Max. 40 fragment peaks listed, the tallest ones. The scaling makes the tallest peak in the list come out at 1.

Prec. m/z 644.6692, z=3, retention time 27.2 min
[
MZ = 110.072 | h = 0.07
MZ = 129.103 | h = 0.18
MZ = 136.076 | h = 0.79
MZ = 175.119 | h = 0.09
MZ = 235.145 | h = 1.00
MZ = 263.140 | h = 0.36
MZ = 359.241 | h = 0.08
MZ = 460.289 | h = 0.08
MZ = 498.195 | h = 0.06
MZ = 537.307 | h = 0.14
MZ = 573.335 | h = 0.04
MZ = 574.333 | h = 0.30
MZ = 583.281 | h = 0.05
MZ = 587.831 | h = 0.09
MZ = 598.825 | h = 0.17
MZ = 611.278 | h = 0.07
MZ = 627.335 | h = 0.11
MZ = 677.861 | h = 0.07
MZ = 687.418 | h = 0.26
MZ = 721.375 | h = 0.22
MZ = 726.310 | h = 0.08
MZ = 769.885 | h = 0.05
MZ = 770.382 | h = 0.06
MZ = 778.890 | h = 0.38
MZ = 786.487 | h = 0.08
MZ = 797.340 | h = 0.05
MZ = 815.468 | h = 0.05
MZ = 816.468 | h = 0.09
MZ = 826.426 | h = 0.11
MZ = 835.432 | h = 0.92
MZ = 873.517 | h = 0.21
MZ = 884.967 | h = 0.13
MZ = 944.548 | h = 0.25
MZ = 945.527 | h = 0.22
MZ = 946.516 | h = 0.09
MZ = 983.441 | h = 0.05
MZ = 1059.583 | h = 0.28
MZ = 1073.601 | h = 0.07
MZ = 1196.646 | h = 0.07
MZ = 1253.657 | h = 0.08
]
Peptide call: YVIDSTGHDASVINTLAR
Reliability: 99%
Modifications: none | Calculated monoisotopic mass: 1930.9749 Da | Error: +5.6 ppm | Share of listed intensity explained: 82% | Cleavages seen: 16 of 17 | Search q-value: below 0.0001 | Protein: Thiamine thiazole synthase (thi4, Q6LXJ8) | Organism: Methanococcus maripaludis | Precursor neutral mass: 1930.986 Da | Stretches of unproven order: L16-A17
What each peak is:
* 110.072 = imm. H
* 136.076 = imm. Y
* 175.119 = y1
* 235.145 = a2
* 263.140 = b2
* 359.241 = y3
* 460.289 = y4
* 574.333 = y5
* 598.825 = y11++
* 627.335 = y12++
* 677.861 = y13++
* 687.418 = y6
* 721.375 = y14++
* 769.885 = y15-H2O++
* 770.382 = y15-NH3++
* 778.890 = y15++
* 786.487 = y7
* 826.426 = y16-H2O++
* 835.432 = y16++
* 873.517 = y8
* 884.967 = y17++
* 944.548 = y9
* 1059.583 = y10
* 1196.646 = y11
* 1253.657 = y12

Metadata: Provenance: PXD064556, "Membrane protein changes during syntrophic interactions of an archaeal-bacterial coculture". Species listed for the study: Nitratidesulfovibrio vulgaris str. Hildenborough and Methanococcus maripaludis S2. The sample: treatment: monoculture; material: whole cells; medium: CCMA medium, anaerobic, 37 °C; time: stationary phase. The protein sample was treated with trypsin for digestion. Precursors were fragmented using HCD; instrument: Orbitrap Exploris 480.